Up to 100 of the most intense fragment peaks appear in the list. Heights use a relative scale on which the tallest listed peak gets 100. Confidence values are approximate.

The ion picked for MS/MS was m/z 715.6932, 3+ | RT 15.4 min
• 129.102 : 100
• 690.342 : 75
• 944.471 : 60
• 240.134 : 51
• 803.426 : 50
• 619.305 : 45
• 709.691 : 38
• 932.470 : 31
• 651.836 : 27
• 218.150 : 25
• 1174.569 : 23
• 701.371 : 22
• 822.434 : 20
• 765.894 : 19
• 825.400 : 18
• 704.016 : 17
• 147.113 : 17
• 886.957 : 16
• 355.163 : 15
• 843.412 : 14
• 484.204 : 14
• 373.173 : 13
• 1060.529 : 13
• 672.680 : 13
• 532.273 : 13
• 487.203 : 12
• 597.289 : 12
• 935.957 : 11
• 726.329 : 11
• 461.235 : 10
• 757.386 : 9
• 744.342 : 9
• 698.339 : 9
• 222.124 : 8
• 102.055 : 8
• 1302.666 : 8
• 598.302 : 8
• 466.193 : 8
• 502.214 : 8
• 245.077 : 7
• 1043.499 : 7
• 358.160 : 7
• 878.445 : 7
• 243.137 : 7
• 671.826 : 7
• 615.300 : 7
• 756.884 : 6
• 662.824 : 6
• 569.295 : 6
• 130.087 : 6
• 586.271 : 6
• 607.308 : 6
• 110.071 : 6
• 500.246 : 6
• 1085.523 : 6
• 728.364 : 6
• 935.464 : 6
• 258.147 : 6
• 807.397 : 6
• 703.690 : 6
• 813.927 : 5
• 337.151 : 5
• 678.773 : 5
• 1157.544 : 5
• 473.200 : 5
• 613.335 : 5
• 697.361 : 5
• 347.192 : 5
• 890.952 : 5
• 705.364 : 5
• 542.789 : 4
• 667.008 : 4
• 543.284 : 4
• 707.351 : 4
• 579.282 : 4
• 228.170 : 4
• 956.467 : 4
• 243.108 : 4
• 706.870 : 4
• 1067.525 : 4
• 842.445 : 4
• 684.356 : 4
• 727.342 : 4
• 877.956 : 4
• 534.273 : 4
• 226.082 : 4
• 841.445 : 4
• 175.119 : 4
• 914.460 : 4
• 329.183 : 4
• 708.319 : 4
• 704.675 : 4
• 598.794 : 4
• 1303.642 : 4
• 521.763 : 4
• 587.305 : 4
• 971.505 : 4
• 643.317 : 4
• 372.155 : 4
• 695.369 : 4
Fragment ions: 102.055: a1; 129.102: y1-H2O; 130.087: y1-NH3; 147.113: y1; 218.150: y2; 228.170: int(VK); 240.134: b2-H2O; 243.108: int(NQ); 245.077: int(DE); 258.147: b2; 329.183: y3-H2O; 347.192: y3; 355.163: b3-H2O; 358.160: int(DEL); 372.155: int(NQE); 373.173: b3; 461.235: y4; 484.204: b4-H2O; 487.203: int(DELE); 500.246: int(KNQE); 502.214: b4; 521.763: y10-H2O^2+; 532.273: y5; 534.273: b9-H2O^2+; 579.282: y11-NH3^2+; 587.305: a5; 597.289: b5-H2O; 598.302: b10-H2O^2+; 598.794: b10-NH3^2+; 607.308: b10^2+; 615.300: b5; 619.305: y6; 643.317: y12-NH3^2+; 651.836: y12^2+; 662.824: b11-H2O^2+; 671.826: b11^2+; 672.680: y18^3+; 690.342: y7; 701.371: y13^2+; 709.691: precursor-H2O^3+; 726.329: b6-H2O; 728.364: b12^2+; 744.342: b6; 756.884: y14-H2O^2+; 757.386: y14-NH3^2+; 765.894: y14^2+; 803.426: y8; 813.927: y15-NH3^2+; 822.434: y15^2+; 825.400: b7-H2O; 843.412: b7; 877.956: y16-H2O^2+; 878.445: y16-NH3^2+; 886.957: y16^2+; 914.460: y9-H2O; 932.470: y9; 935.464: y17-H2O^2+; 935.957: y17-NH3^2+; 944.471: y17^2+; 971.505: b8; 1043.499: y10-NH3; 1060.529: y10; 1157.544: y11-NH3; 1174.569: y11; 1302.666: y12
Best hit: EKDELEVKNQELASANEAK
Assignment confidence: very strong, 99%
Other candidates: none close
Calculated mass: 2144.0597 Da; Precursor mass error: -0.9 ppm; Share of listed intensity explained: 84%; Bond coverage: 18 of 18; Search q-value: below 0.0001; Taxon: Akkermansia muciniphila; Measured neutral mass: 2144.058 Da; Stretches of unproven order: none

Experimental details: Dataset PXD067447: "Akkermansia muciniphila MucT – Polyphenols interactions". The sample was taken from Akkermansia muciniphila ATCC BAA-835. The sample: strain: MucT (ATCC BAA-835); material: cells; medium: basal medium; treatment: vehicle control; time: 12 h. Digested with trypsin. Mass spectrometer: Orbitrap Exploris 480. Fragmentation method: HCD.